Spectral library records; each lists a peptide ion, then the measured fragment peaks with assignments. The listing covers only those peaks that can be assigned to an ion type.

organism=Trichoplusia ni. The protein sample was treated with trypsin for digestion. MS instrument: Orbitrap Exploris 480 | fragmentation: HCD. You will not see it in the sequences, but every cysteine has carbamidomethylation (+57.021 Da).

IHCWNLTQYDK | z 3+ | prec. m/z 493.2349
```
262.142	39 = y2
411.184	49 = b3
425.208	60 = y3
536.238	40 = y4-17
654.315	100 = y5
711.304	44 = b5
```
Reliability: confident, 99%